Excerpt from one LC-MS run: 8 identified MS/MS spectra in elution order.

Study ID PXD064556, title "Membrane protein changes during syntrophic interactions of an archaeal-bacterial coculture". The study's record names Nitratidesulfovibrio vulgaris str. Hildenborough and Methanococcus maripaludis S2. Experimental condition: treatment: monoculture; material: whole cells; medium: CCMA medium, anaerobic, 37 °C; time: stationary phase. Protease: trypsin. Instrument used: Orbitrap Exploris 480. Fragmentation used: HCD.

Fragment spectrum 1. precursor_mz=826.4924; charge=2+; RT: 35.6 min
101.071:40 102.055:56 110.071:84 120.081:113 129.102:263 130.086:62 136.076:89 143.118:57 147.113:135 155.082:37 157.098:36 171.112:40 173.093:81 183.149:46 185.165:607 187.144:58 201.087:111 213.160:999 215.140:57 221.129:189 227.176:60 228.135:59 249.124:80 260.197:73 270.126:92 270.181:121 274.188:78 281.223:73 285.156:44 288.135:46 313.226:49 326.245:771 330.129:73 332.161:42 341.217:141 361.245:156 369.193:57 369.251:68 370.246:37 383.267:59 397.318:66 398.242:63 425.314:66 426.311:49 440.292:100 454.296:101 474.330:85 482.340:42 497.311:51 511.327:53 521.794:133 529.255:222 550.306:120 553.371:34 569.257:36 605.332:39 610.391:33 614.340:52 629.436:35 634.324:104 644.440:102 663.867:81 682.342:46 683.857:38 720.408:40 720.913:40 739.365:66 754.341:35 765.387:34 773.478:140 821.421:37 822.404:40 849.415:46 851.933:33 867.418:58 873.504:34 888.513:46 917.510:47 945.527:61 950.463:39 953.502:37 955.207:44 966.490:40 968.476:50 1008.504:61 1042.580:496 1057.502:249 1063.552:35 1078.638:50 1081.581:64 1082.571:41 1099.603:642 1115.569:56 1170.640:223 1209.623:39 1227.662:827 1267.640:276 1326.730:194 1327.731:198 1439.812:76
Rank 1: VILVGAGPGDEGLITLK
Estimated probability: 0.99
Mods: none; Matched intensity: 67%; Protein: uroporphyrinogen-III C-methyltransferase (cobA, Q6LYM4); Residues: 3-19; Organism: Methanococcus maripaludis
Peak labels: b2 = 213.160, y13 = 1227.662, b3 = 326.245, y11 = 1099.603, a2 = 185.165, y10 = 1042.580, y1-H2O = 129.102, y12 = 1170.640, y14 13C = 1327.731, y14 = 1326.730, y3 = 361.245, int. LVGA = 341.217, y7 = 773.478, y1 = 147.113, y10 2+ = 521.794, int. LVG = 270.181, y11 2+ = 550.306, y6 = 644.440, y4 = 474.330, y14 2+ = 663.867, y15 = 1439.812, y2 = 260.197, b4 = 425.314, a4 = 397.318, y1-NH3 = 130.086, y9 = 945.527, int. IL = 227.176, int. VGA = 228.135, int. ILVG = 383.267, int. IT-CO = 187.144, int. IT = 215.140, int. GL-CO = 143.118, imm(E) = 102.055, y13 2+ = 614.340, y8 = 888.513, int. VGAG = 285.156, b5 = 482.340, y11-NH3 = 1082.571, int. GL = 171.112, y15 2+ 13C = 720.913, y15 2+ = 720.408, y13-H2O 2+ = 605.332, int. GP = 155.082, int. PGDEGL = 569.257, int. VG = 157.098, b6 = 553.371, b7 = 610.391

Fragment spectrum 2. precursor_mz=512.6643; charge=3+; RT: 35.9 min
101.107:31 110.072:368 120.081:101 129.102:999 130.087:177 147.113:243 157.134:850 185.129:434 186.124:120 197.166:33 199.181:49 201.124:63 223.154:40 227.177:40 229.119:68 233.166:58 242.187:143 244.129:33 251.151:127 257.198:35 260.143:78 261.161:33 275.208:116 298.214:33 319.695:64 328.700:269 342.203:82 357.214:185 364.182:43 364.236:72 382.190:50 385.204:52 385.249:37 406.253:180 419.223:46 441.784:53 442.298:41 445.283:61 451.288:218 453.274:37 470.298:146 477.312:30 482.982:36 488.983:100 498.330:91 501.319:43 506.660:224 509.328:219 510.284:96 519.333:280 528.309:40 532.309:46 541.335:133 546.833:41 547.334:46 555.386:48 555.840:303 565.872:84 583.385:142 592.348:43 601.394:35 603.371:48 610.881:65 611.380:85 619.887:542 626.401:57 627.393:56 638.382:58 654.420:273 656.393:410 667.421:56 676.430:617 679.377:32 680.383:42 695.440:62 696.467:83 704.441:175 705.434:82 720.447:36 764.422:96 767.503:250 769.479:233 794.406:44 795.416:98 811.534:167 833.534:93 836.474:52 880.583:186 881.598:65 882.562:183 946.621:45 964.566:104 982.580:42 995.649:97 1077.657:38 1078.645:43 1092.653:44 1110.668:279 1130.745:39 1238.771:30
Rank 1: AILKDILIHLMKK
Estimated probability: 0.99
Mods: none; Matched intensity: 79%; Protein: Acetolactate synthase (ilvB, Q6LZH8); Residues: 323-335; Organism: Methanococcus maripaludis
Peak labels: y1-H2O = 129.102, a2 = 157.134, y11 2+ = 676.430, y10 2+ = 619.887, b2 = 185.129, y5 = 656.393, imm(H) = 110.072, y9 2+ = 555.840, y4 = 519.333, y9 = 1110.668, b6 = 654.420, y5 2+ = 328.700, b7 = 767.503, y1 = 147.113, y6 = 769.479, p-H2O 3+ = 506.660, b9 2+ = 509.328, y11 3+ = 451.288, b8 = 880.583, int. LKD = 357.214, y7 = 882.562, y3 = 406.253, y1-NH3 = 130.087, int. ILKD = 470.298, int. LK = 242.187, b5 = 541.335, int. IH = 251.151, y2 = 275.208, y12 3+ = 488.983, y8 = 995.649, int. HLMK = 510.284, y8 2+ = 498.330, y10-NH3 2+ = 611.380, b10 2+ = 565.872, int. DIL = 342.203, int. MK = 260.143, int. LIH = 364.236, int. DI = 229.119, y10-H2O 2+ = 610.881, int. DI-CO = 201.124, b12 2+ = 695.440, y11-H2O 2+ = 667.421, y7 2+ = 441.784, int. HLM = 382.190, int. IL-CO = 199.181, y9-H2O 2+ 13C = 547.334, y9-H2O = 1092.653, y9-H2O 2+ = 546.833, int. IL = 227.177, int. IH-CO = 223.154, y2-H2O = 257.198, b3 = 298.214, int. KD = 244.129, imm(K) = 101.107, y10 = 1238.771

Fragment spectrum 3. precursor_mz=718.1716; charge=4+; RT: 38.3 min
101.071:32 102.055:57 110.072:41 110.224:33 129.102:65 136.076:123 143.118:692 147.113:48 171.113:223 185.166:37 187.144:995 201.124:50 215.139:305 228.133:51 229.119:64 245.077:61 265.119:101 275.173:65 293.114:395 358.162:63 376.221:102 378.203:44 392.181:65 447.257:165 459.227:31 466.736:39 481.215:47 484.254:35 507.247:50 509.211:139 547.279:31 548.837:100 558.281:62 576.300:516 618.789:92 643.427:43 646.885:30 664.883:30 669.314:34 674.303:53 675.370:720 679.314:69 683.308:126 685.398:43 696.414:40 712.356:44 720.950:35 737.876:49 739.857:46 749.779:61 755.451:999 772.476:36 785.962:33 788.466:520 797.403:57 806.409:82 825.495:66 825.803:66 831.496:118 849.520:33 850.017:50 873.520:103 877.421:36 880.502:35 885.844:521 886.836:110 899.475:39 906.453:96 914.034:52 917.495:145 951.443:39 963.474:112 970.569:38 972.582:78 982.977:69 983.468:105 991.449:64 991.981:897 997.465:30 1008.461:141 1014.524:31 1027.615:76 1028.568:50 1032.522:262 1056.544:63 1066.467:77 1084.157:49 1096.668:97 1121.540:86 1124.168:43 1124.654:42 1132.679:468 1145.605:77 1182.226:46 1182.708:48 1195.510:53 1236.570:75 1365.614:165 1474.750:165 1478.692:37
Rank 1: TIYEVPLNLEKEGLGKLVTEKLNLR
Estimated probability: 0.99
Mods: none; Matched intensity: 38%; Protein: CTP synthase (pyrG, Q6LYU4); Residues: 241-265; Organism: Methanococcus maripaludis
Peak labels: y20 3+ = 755.451, a2 = 187.144, y23 3+ = 885.844, y21 3+ = 788.466, y20 2+ = 1132.679, b2 = 215.139, imm(Y) = 136.076, y22 3+ = 831.496, y7 = 873.520, y8 = 972.582, y18 2+ = 1027.615, int. YEV = 392.181, imm(E) = 102.055, y16 2+ = 914.034, b4 = 507.247, y15 2+ 13C = 850.017, y19 2+ = 1084.157, y21 2+ = 1182.226, b3 = 378.203, y5 = 643.427, y18 3+ = 685.398, y20-NH3 2+ = 1124.168, y17 2+ = 970.569, y6 = 772.476, y13 2+ = 720.950, y15 2+ = 849.520
Likely interfering peptide: GLGNAEHPTMLDELVEATGAK, 3+, precursor 718.36. Ions: y1 = 147.113, b2 = 171.113, b3 = 228.133, y3 = 275.173, y4 = 376.221, y5 = 447.257, y6 = 576.300, y7 = 675.370, b7 = 679.314, b9 = 877.421, y9 = 917.495, b10 = 1008.461, y10 = 1032.522, b11 = 1121.540, y11 = 1145.605, b12 = 1236.570, b13 = 1365.614, y14 = 1474.750, b14 = 1478.692

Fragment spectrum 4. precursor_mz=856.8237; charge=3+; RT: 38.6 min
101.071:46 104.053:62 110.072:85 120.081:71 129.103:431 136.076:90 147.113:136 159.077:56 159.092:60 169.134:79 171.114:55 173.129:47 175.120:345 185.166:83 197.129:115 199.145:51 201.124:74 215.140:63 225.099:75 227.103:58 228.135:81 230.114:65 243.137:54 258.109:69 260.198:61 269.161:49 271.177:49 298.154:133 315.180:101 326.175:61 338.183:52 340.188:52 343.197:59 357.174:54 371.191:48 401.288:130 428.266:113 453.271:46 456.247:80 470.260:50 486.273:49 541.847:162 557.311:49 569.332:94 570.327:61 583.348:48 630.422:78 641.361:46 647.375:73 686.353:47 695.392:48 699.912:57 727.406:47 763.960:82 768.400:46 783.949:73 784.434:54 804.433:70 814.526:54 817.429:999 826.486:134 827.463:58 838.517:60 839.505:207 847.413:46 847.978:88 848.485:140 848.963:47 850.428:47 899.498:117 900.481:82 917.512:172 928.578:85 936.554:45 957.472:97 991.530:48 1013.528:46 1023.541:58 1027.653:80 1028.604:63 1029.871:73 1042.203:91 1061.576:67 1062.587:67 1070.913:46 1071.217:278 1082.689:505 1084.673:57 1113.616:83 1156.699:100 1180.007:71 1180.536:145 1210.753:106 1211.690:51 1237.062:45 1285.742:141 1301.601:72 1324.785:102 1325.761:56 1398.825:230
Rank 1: LNKFAETIPVMNGAPELILELKK
Estimated probability: 0.90
Mods: none; Matched intensity: 27%; Protein: phosphoserine phosphatase (serB, Q6LZT2); Residues: 70-92; Organism: Methanococcus maripaludis
Peak labels: y9 = 1082.689, y1-H2O = 129.103, b8 = 917.512, y9 2+ = 541.847, y1 = 147.113, y15 2+ = 826.486, b8-H2O = 899.498, y11 = 1210.753, y12 = 1324.785, b10 = 1113.616, b8-NH3 = 900.481, b2 = 228.135, y5 = 630.422, imm(F) = 120.081, b7 = 804.433, imm(M) = 104.053, int. PEL = 340.188, b22 2+ = 1211.690, b4-NH3 = 486.273, b10 2+ = 557.311, b6-NH3 = 686.353, int. PELI = 453.271

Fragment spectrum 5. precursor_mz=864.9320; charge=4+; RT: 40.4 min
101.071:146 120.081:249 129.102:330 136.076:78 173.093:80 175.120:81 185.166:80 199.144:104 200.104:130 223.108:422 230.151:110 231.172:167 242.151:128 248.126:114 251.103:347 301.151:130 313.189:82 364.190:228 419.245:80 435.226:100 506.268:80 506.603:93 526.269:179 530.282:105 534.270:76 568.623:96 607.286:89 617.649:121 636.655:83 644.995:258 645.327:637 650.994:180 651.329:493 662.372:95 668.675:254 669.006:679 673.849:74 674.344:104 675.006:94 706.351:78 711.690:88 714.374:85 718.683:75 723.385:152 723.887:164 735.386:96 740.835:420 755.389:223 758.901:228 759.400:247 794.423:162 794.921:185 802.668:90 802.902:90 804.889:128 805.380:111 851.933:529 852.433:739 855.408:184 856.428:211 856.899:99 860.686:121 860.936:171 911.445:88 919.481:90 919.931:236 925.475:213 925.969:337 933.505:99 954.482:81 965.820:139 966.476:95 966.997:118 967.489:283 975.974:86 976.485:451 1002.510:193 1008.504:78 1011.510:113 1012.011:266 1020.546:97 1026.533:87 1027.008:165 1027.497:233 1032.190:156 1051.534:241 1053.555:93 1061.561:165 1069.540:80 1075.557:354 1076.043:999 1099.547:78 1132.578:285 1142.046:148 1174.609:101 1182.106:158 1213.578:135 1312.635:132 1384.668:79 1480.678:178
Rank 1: SYLAQKIEQLETTLETKPMSMDQEKDMIR
Estimated probability: 0.99
Mods: none; Matched intensity: 27%; Protein: Phosphoserine phosphatase (MMP0542, Q6LZT1); Residues: 90-118; Organism: Methanococcus maripaludis
Peak labels: y16 3+ = 651.329, y16 2+ = 976.485, a2 = 223.108, y12 2+ = 740.835, b2 = 251.103, y15 2+ = 919.931, b3 = 364.190, y14 2+ = 855.408, y12 = 1480.678, p-NH3 4+ 13C = 860.936, b9 = 1061.561, y17 2+ = 1027.008, y19 2+ = 1142.046, imm(Q) = 101.071, y13 2+ = 804.889, p-NH3 4+ = 860.686, b6-NH3 = 674.344, b4 = 435.226, b8 = 933.505, y5 = 662.372, y7 = 919.481, int. LAQ = 313.189, y1 = 175.120, y3 = 419.245, y27 3+ = 1069.540, imm(Y) = 136.076, y4 = 534.270, y18 3+ = 718.683

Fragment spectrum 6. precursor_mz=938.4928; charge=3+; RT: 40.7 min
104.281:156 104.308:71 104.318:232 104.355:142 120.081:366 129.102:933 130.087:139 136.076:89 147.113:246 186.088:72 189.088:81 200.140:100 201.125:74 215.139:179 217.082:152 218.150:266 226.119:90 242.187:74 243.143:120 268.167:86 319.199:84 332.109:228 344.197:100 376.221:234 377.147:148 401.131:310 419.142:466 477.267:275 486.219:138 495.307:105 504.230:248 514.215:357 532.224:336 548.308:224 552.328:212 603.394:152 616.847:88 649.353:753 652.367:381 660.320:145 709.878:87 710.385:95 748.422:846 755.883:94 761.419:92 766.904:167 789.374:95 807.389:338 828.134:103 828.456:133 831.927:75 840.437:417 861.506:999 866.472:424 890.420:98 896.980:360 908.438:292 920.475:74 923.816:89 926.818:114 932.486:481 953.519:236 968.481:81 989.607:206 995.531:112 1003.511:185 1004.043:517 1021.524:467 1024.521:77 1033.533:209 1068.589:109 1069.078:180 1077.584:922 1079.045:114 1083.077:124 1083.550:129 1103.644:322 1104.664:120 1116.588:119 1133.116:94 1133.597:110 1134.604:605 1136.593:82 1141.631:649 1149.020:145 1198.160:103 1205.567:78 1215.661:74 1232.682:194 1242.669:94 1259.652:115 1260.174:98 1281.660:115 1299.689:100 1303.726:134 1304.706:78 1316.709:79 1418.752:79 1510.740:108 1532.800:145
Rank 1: TDDSLKFTLIFNDAENKLVTATGTAK
Estimated probability: 0.99
Mods: none; Matched intensity: 85%; Protein: Conserved hypothetical archaeal protein (MMP0344, Q6M0C7); Residues: 57-82; Organism: Methanococcus maripaludis
Peak labels: y9 = 861.506, y1-H2O = 129.102, y20 2+ = 1077.584, y8 = 748.422, y7 = 649.353, y21 2+ = 1141.631, b10 = 1134.604, y19 2+ = 1004.043, p-H2O 3+ = 932.486, b9 = 1021.524, b4 = 419.142, y24 3+ = 866.472, y16 2+ = 840.437, y13 2+ = 652.367, imm(F) = 120.081, y17 2+ = 896.980, b5-H2O = 514.215, b7 = 807.389, b5 = 532.224, y11 = 1103.644, b4-H2O = 401.131, b8 = 908.438, y5 = 477.267, y2 = 218.150, a5 = 504.230, y1 = 147.113, y18 2+ = 953.519, y4 = 376.221, b3 = 332.109, y6 = 548.308, y11 2+ = 552.328, b18 2+ = 1033.533, y10 = 989.607, y12 = 1232.682, b9-H2O = 1003.511, y20-NH3 2+ = 1069.078, int. TL = 215.139, y15 2+ = 766.904, b2 = 217.082, int. FND = 377.147, y15 = 1532.800, b6 = 660.320, y1-NH3 = 130.087, y13 = 1303.726, b19 2+ = 1083.077, int. NK = 243.143, b10-H2O = 1116.588, b11 = 1281.660, y19-NH3 2+ = 995.531, b20 2+ = 1133.597, y20-H2O 2+ = 1068.589, b13 = 1510.740, y10 2+ = 495.307, y22 2+ = 1198.160, y2-H2O = 200.140, b8-H2O = 890.420, y14 2+ 13C = 710.385, b7-H2O = 789.374, b13 2+ = 755.883, y21-NH3 2+ = 1133.116, y12 2+ = 616.847, y14 2+ = 709.878, y3 = 319.199, b17-NH3 2+ = 968.481, a2 = 189.088, y14 = 1418.752, b18-H2O 2+ = 1024.521, y16-NH3 2+ = 831.927, y2-NH3 = 201.125, int. LK = 242.187, y12-NH3 = 1215.661

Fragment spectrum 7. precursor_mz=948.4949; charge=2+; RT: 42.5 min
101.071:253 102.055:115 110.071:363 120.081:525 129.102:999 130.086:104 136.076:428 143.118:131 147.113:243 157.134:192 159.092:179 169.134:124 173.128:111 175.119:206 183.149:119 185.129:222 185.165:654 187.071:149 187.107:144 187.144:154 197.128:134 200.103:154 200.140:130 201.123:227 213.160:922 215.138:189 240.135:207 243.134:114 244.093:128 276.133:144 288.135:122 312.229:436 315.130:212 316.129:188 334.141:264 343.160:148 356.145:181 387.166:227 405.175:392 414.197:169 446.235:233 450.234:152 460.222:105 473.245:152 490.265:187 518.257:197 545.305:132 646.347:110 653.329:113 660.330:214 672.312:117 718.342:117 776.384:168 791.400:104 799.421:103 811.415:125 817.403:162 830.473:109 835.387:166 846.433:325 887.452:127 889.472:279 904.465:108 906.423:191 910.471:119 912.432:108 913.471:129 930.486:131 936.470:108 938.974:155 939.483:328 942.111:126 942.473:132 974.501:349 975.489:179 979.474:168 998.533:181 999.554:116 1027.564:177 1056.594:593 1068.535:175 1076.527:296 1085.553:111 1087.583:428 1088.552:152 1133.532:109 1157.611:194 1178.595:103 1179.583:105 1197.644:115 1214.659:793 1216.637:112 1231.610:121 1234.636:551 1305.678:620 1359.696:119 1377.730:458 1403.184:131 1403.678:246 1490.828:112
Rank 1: ISYGGIAFLQSVDVSPSR
Estimated probability: 0.90
Mods: none; Matched intensity: 22%; Protein: Small ribosomal subunit protein uS7 (rps7, Q6LXI3); Residues: 111-128; Organism: Methanococcus maripaludis
Peak labels: y12 = 1305.678, y11 = 1234.636, imm(F) = 120.081, imm(Y) = 136.076, y10 = 1087.583, p-H2O 2+ = 939.483, y8 = 846.433, imm(Q) = 101.071, y4 = 446.235, b2 = 201.123, y6 = 660.330, y1 = 175.119, y5 = 545.305, y11-H2O = 1216.637, a2 = 173.128, b5-H2O = 460.222

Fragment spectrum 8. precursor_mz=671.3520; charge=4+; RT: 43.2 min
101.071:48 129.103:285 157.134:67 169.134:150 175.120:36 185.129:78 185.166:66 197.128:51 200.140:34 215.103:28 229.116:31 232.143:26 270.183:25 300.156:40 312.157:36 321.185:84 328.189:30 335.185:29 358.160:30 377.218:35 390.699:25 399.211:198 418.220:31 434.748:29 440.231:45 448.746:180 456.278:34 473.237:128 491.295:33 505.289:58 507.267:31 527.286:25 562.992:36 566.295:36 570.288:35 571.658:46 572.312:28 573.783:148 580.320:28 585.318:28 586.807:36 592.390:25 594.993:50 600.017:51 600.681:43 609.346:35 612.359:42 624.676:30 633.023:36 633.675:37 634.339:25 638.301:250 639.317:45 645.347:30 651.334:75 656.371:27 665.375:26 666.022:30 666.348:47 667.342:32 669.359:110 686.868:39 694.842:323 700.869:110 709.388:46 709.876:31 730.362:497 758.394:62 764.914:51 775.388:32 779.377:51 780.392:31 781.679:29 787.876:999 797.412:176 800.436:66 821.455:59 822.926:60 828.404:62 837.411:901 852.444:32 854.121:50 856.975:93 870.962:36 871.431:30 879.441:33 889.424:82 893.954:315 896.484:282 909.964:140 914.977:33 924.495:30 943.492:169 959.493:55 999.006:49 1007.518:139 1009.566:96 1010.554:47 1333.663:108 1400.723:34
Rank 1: TKENPVQVLVDALENSGPREETTR
Estimated probability: 0.98
Mods: none; Matched intensity: 65%; Protein: Small ribosomal subunit protein uS7 (rps7, Q6LXI3); Residues: 87-110; Organism: Methanococcus maripaludis
Peak labels: y14 2+ = 787.876, y15 2+ = 837.411, y13 2+ = 730.362, y12 2+ = 694.842, y16 2+ = 893.954, b8 = 896.484, y11 2+ = 638.301, b7 2+ = 399.211, b8 2+ = 448.746, b7 = 797.412, y17 2+ = 943.492, int. PV-CO = 169.134, y10 2+ = 573.783, y18 2+ = 1007.518, b4 = 473.237, b6 = 669.359, b9 = 1009.566, int. AL = 185.129, int. AL-CO = 157.134, y15-H2O 2+ = 828.404, b9 2+ = 505.289, int. PV = 197.128, y18-NH3 2+ = 999.006, imm(Q) = 101.071, b8-NH3 2+ = 440.231, int. DAL = 300.156, y1 = 175.120, b5 = 570.288, y3 = 377.218, b7-NH3 = 780.392, int. LVD = 328.189, y7-NH3 = 871.431, b6 2+ = 335.185, int. VD = 215.103, b7-NH3 2+ = 390.699